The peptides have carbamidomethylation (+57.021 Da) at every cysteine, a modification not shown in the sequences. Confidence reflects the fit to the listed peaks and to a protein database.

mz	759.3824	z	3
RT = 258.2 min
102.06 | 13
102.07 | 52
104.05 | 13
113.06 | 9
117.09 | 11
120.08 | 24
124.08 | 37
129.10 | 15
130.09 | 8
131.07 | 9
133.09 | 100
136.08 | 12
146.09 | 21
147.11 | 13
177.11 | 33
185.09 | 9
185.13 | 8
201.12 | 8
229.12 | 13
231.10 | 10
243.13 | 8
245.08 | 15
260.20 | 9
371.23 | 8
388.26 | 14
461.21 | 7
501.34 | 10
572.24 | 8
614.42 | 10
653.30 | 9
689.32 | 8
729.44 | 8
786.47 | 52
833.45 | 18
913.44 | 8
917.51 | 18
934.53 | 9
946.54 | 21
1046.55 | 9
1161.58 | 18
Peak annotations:
- 147.11: y1+
- 260.20: y2+
- 388.26: y3+
- 501.34: y4+
- 614.42: y5+
- 729.44: y6+
- 786.47: y7+
- 917.51: y8+
- 1046.55: y9+
- 1161.58: y10+
- 689.32: b6+
- 129.10: y1-H2O+
- 130.09: y1-NH3+
- 371.23: y3-NH3+
- 572.24: b5-H2O+
- 913.44: b8-H2O+
- 102.06: a1+
- 104.05: Imm-M
Putative IDs:
  EMLDTVLEALDEMGDLLQLK, probability 0.99
Formula: C98H166N22O35S2 | Calculated monoisotopic mass: 2275.1327 Da | Precursor mass error: -3.2 ppm | Explained intensity: 35% | Organism: Homo sapiens | Measured neutral mass: 2275.125 Da

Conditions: The sample under study is from Homo sapiens. Sample conditions: material: cell line; strain: OVCA433. Protease used: trypsin. Acquired with HCD fragmentation.